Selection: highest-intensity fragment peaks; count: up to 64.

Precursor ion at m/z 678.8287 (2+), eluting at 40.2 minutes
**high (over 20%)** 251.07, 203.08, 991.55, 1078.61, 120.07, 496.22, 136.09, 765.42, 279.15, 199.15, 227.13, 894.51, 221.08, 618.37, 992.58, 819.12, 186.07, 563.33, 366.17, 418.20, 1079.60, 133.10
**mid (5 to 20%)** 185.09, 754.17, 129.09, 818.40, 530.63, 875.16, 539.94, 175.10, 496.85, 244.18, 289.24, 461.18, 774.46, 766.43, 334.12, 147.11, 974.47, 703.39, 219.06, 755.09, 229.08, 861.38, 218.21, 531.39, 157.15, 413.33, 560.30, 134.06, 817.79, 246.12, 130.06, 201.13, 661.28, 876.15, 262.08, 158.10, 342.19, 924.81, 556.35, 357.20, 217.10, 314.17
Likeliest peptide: FMSPEFSLEAAK
ID confidence: 99%
Bonds covered: 10 of 11 | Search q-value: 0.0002 | Source protein: Phosphoglucomutase (Ccel_1417, B8I1H3) | Protein positions: 94-105 | Measured neutral mass: 1355.643 Da | Residues whose order the peaks leave open: F1-M2
Matched peaks:
y1	147.11
y2	218.21
y3	289.24
y4	418.20
y5	531.39
y6	618.37
y7	765.42
y8	894.51
y9	991.55
y9^2	496.22
y10	1078.61
y10^2	539.94
b2	279.15
b3	366.17
y1-H2O	129.09
y2-NH3	201.13
y9-NH3	974.47
a2	251.07
y7 iso1	766.43
y9 iso1	992.58
y10 iso1	1079.60

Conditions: Experimental condition: organism: Ruminiclostridium cellulolyticum + Desulfovibrio vulgaris + Methanospirillum hungatei + Methanosaeta concilii; strain: H10 + Hildenborough + JF-1 + GP6; material: cells (quad-culture cell pellet); medium: modified VM medium with 10 g/L cellulose. The peptides result from digestion with trypsin. Acquisition: HCD on LTQ Orbitrap Elite. MS2 resolution: low (0.5 m/z tolerance).